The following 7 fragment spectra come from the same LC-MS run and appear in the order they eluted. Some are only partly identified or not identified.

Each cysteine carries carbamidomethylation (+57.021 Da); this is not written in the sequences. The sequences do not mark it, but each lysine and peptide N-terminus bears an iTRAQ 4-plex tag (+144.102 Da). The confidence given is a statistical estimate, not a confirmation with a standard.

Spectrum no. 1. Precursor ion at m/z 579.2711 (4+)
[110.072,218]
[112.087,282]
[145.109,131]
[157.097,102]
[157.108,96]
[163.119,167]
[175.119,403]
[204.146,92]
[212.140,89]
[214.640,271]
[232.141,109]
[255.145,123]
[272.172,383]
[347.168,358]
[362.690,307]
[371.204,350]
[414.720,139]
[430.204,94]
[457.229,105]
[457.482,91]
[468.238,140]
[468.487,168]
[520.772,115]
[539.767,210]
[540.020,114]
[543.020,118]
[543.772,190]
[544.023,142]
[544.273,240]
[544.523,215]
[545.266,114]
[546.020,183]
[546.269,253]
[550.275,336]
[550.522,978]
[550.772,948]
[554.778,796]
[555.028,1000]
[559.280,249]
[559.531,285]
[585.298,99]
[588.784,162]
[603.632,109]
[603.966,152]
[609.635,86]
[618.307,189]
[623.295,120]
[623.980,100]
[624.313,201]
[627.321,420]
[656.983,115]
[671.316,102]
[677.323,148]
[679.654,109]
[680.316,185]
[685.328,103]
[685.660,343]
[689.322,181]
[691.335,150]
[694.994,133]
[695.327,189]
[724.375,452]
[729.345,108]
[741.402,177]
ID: SDT[+79.9663]PRRNSSSSSSPSERPR
Probability correct: 75%
Not ruled out: SDTPRRNS[+79.9663]SSSSSPSERPR - 15%
Protein match: Echinoderm microtubule-associated protein-like 3 (Eml3, Q8VC03)
Peaks accounted for (top candidate): 555.028 p-H3PO4++++ 13C; 554.778 p-H3PO4++++; 724.375 y6-NH3; 627.321 y5-NH3; 175.119 y1; 272.172 y2; 347.168 b2; 371.204 y6++; 362.690 y6-NH3++; 112.087 immonium R-NH3; 214.640 y3++; 680.316 y13-H2O++; 689.322 y13++; 741.402 y6; 588.784 y11++; 414.720 y7++; 145.109 cleaved tag; 255.145 y2-NH3; 623.295 y12-H2O++; 520.772 b8-H3PO4++; 545.266 y10++; 232.141 b1; 157.108 y1-H2O; 430.204 b3-H3PO4; 204.146 a1

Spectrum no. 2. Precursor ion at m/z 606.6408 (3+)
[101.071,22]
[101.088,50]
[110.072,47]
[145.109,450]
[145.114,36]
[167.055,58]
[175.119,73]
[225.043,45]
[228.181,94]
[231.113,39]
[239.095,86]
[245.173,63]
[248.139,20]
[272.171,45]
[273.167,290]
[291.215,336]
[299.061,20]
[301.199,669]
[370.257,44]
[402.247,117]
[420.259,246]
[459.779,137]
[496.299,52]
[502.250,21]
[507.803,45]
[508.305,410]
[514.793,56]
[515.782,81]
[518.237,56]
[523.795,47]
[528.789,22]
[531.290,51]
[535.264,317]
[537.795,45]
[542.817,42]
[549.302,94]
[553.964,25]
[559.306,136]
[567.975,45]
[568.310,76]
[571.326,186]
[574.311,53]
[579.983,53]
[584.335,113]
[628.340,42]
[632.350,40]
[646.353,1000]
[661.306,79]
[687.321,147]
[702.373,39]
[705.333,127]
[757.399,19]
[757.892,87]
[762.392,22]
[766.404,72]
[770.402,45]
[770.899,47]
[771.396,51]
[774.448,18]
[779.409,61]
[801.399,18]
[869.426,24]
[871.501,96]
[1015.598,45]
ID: QFDTS[+79.9663]PKPEEK
Probability correct: 98%
Mods: phosphorylation on S5; Calculated mass: 1816.8974 Da; Precursor error: +1.8 ppm; Share of listed intensity explained: 55%; Cleavages seen: 8 of 10; Protein match: BCLAF1 and THRAP3 family member 3 (Bclaf3, A2AG58)
Peaks accounted for: 646.353 y4; 145.109 cleaved tag; 508.305 y6++; 291.215 y1; 535.264 b3; 273.167 b1; 420.259 y2; 459.779 y5++; 705.333 b5-H3PO4; 402.247 y2-H2O; 549.302 y3; 245.173 a1; 518.237 b3-NH3; 531.290 y3-H2O; 1015.598 y6; 537.795 b7-H3PO4++; 370.257 int(PK); 628.340 y4-H2O; 542.817 y7-H3PO4++; 101.071 immonium Q

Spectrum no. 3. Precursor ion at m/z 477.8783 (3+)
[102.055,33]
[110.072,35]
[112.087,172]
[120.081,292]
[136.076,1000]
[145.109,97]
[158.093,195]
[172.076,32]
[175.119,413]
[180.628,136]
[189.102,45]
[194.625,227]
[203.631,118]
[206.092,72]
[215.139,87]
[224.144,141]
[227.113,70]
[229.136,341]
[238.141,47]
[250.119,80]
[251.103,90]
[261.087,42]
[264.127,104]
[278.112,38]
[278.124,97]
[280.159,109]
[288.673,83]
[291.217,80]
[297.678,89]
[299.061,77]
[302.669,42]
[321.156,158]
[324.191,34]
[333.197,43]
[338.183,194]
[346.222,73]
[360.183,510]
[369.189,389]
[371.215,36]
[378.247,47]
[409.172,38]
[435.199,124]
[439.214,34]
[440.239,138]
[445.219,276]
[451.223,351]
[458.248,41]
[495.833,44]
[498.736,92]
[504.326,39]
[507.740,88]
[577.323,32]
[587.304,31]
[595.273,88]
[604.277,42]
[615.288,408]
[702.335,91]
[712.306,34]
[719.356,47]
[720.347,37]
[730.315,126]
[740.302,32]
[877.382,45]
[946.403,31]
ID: SRS[+79.9663]FDYNYR
Probability correct: 98%
Mods: phosphorylation on S3; Calculated mass: 1430.6102 Da; Precursor error: +2.0 ppm; Share of listed intensity explained: 62%; Cleavages seen: 6 of 8; Protein match: Serine/arginine-rich splicing factor 10 (Srsf10, Q9R0U0)
Peaks accounted for: 136.076 immonium Y; 360.183 b5-H3PO4++; 175.119 y1; 615.288 y4; 229.136 b3-H3PO4++; 120.081 immonium F; 445.219 p-H3PO4+++; 194.625 b2++; 158.093 y1-NH3; 338.183 y2; 112.087 immonium R-NH3; 321.156 y2-NH3; 730.315 y5; 435.199 y3-NH3; 145.109 cleaved tag; 278.124 b3++; 498.736 b7-H3PO4++; 250.119 int(YN-CO); 719.356 b5-H3PO4; 877.382 y6; 302.669 b4-H3PO4++; 278.112 int(YN); 409.172 b5++; 371.215 b2-NH3; 712.306 y5-H2O; 946.403 y7-H3PO4

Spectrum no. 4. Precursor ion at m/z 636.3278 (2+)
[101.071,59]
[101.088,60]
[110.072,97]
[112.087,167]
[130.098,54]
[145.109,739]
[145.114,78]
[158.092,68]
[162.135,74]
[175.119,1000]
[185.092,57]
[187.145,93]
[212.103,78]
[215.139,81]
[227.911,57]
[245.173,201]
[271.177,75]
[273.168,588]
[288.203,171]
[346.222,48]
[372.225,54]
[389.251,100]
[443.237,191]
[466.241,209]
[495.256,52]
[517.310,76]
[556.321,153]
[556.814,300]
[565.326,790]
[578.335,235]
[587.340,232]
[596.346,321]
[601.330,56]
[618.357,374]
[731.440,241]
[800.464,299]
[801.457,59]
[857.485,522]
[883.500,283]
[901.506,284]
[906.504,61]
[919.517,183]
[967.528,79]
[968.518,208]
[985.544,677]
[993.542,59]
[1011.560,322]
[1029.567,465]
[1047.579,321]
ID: QTS[+79.9663]ITQTIR
Probability correct: 95%
Mods: phosphorylation on S3; Calculated mass: 1270.6404 Da; Precursor error: +0.5 ppm; Share of listed intensity explained: 47%; Cleavages seen: 7 of 8; Protein match: Inactive rhomboid protein 1 (Rhbdf1, Q6PIX5)
Peaks accounted for: 175.119 y1; 145.109 cleaved tag; 273.168 b1; 618.357 y5; 800.464 y7-H3PO4; 901.506 y8-H3PO4; 731.440 y6; 587.340 p-H3PO4++; 245.173 a1; 443.237 b3-H3PO4; 288.203 y2; 112.087 immonium R-NH3; 556.321 b4-H3PO4; 389.251 y3; 517.310 y4; 271.177 y2-NH3; 158.092 y1-NH3; 101.071 immonium Q; 601.330 y5-NH3; 372.225 y3-NH3; 346.222 a2

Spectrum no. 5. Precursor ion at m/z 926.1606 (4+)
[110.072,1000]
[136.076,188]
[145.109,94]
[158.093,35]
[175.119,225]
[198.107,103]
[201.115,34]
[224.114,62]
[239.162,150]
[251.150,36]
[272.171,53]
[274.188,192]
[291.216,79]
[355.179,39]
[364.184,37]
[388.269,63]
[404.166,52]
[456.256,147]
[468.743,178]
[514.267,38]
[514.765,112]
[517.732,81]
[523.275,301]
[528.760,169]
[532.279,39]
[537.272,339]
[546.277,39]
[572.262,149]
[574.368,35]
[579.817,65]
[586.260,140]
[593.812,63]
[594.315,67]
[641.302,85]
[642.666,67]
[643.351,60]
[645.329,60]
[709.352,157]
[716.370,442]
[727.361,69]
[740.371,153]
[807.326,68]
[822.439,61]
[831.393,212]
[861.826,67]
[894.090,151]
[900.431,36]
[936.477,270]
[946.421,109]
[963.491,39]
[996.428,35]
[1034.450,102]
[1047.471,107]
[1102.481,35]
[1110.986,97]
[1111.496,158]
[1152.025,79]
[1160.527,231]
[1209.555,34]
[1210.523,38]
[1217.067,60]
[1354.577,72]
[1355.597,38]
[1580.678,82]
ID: RHS[+79.9663]SDINHLVTQGRES[+79.9663]PEGSYTDDANQEVR
Probability correct: 60%
Not ruled out: RHSS[+79.9663]DINHLVTQGRES[+79.9663]PEGSYTDDANQEVR - 35%
Protein match: Formin-binding protein 1-like (Fnbp1l, Q8K012)
Peaks accounted for (top candidate): 110.072 immonium H; 716.370 y6; 537.272 b8-H3PO4++; 936.477 b7-H3PO4; 1160.527 y21-H3PO4++; 175.119 y1; 831.393 y7; 274.188 y2; 136.076 immonium Y; 468.743 b7-H3PO4++; 1111.496 y20-H3PO4++ 13C; 709.352 b5-H3PO4; 586.260 b8++; 946.421 y8; 1047.471 y9; 1034.450 b7; 1110.986 y20-H3PO4++; 145.109 cleaved tag; 1580.678 y14; 517.732 b7++; 1354.577 y12; 807.326 b5; 594.315 b4-H3PO4; 593.812 b9-H3PO4++; 822.439 b6-H3PO4; 643.351 b10-H3PO4++; 1217.067 y22-H3PO4++; 645.329 y5; 404.166 b5++; 355.179 b5-H3PO4++; 1210.523 y10; 514.267 y4-NH3; 251.150 int(HL); 996.428 y18-H3PO4++; 158.093 y1-NH3

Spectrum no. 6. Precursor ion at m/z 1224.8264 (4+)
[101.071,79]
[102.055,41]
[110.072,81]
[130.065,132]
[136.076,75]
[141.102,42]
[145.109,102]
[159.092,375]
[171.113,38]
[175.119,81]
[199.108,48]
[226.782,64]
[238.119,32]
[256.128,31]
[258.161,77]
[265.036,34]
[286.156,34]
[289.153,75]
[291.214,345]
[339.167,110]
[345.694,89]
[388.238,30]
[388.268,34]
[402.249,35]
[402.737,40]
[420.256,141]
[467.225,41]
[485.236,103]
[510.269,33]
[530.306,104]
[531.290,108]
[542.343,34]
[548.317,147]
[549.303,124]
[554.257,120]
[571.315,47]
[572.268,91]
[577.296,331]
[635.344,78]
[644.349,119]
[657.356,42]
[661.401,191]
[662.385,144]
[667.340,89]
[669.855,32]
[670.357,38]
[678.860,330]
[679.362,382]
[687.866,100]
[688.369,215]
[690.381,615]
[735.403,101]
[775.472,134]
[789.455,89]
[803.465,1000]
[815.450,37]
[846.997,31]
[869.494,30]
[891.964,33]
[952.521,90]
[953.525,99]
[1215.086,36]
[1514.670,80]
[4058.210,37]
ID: THGHLIPTGT[+79.9663]QSLWVGNSDEDEEQEEKNEEWYQLQEK
Probability correct: 45%
Not ruled out: THGHLIPT[+79.9663]GTQSLWVGNSDEDEEQEEKNEEWYQLQEK - 40%
Protein match: Ankyrin repeat domain-containing protein 49 (Ankrd49, Q8VE42)
Peaks accounted for (top candidate): 803.465 b6; 690.381 b5; 679.362 b12-H3PO4++ 13C; 159.092 immonium W; 291.214 y1; 577.296 b4; 678.860 b12-H3PO4++; 661.401 y4; 548.317 y3; 662.385 a5; 420.256 y2; 775.472 a6; 549.303 a4; 531.290 y3-NH3; 530.306 y3-H2O; 145.109 cleaved tag; 735.403 b13-H3PO4++; 953.525 y6 13C; 952.521 y6; 345.694 b5++; 789.455 y5; 110.072 immonium H; 101.071 immonium Q; 635.344 b11-H3PO4++; 258.161 int(WV-CO); 136.076 immonium Y; 289.153 b4++; 199.108 int(PT); 571.315 b10-H3PO4++; 102.055 immonium E; 171.113 int(PT-CO); 402.249 y2-H2O; 286.156 int(WV); 891.964 y11++; 238.119 int(PTG-H2O); 256.128 int(PTG)

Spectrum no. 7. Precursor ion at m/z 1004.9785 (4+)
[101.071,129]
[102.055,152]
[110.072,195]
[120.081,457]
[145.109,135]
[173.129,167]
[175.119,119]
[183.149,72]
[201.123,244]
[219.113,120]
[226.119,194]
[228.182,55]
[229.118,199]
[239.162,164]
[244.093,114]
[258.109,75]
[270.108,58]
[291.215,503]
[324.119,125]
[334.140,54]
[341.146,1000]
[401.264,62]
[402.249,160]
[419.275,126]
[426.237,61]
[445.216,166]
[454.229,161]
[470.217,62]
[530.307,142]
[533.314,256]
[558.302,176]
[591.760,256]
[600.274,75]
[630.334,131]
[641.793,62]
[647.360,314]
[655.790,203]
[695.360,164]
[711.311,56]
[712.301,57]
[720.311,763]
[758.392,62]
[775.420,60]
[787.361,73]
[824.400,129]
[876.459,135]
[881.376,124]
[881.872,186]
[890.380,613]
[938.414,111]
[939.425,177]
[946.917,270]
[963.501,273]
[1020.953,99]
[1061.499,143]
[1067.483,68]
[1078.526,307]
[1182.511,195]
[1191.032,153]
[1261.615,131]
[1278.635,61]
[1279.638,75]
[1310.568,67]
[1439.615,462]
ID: ENGIHEDQDQEPQDLFADATVELSLDSTQNNQK
Probability correct: 99%
Mods: only the fixed ones; Calculated mass: 4015.8763 Da; Precursor error: +2.1 ppm; Share of listed intensity explained: 91%; Cleavages seen: 20 of 32; Protein match: Sorting nexin-1 (Snx1, Q9WV80)
Peaks accounted for: 341.146 int(PQD); 720.311 b11++; 890.380 b14++; 291.215 y1; 1439.615 b11; 120.081 immonium F; 647.360 y4; 1078.526 y8; 963.501 y7; 946.917 b15++; 591.760 b9++; 533.314 y3; 201.123 int(TV); 655.790 b10++; 229.118 int(DL); 1182.511 b9; 110.072 immonium H; 226.119 int(PQ); 881.872 b14-NH3++; 939.425 b7; 558.302 b4; 173.129 int(TV-CO); 445.216 b3; 695.360 b5; 454.229 int(PQDL); 402.249 y2-NH3; 1191.032 b20-NH3++; 102.055 immonium E; 1061.499 y8-NH3; 530.307 a4; 876.459 y6; 145.109 cleaved tag; 630.334 y4-NH3; 1261.615 y10-NH3; 101.071 immonium Q; 824.400 b6; 419.275 y2; 881.376 b14-H2O++; 219.113 int(FA); 244.093 int(DQ); 938.414 b15-NH3++; 1279.638 y10 13C; 258.109 int(QE); 1067.483 b8; 1310.568 b10; 758.392 y5-NH3; 401.264 y2-H2O; 470.217 b7++; 1278.635 y10; 775.420 y5; 711.311 b11-H2O++; 334.140 int(FAD)

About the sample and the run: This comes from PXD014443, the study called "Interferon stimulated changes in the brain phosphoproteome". The analysed material came from Mus musculus. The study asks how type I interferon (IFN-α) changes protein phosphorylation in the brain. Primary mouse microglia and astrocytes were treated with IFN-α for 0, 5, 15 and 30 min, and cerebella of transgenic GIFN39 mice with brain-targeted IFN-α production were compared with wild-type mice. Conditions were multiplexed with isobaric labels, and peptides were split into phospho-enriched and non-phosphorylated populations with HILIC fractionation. Sample conditions: material: primary astrocytes; extract: singly phosphorylated peptides; fraction: 2. Digestion of the proteins employed trypsin. Acquired on Q Exactive.